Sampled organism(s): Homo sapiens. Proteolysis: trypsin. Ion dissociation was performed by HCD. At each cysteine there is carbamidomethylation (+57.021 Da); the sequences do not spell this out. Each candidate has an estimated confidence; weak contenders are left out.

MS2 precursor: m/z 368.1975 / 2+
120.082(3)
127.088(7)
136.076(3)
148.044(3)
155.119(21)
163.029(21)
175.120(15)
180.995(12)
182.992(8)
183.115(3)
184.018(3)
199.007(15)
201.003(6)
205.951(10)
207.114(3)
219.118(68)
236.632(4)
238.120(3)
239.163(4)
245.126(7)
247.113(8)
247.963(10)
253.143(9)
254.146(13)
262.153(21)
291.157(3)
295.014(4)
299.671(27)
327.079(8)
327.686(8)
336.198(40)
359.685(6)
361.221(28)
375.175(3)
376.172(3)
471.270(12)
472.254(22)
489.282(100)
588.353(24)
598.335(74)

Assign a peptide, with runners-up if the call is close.
M[+15.9949]VQVSR 99%

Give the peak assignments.
175.120 y1
183.115 b2-CH4SO
219.118 a2
236.632 y4-NH3^2+
245.126 y2-NH3
247.113 b2
262.153 y2
336.198 precursor-CH4SO^2+
359.685 precursor-NH3^2+
361.221 y3
375.175 b3
471.270 y4-H2O
472.254 y4-NH3
489.282 y4
588.353 y5

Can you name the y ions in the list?
y1, y2, y3, y4 and y5.

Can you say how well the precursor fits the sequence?
The deviation from the calculated m/z of 368.1945 is +8.1 ppm.

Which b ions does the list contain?
b2 and b3.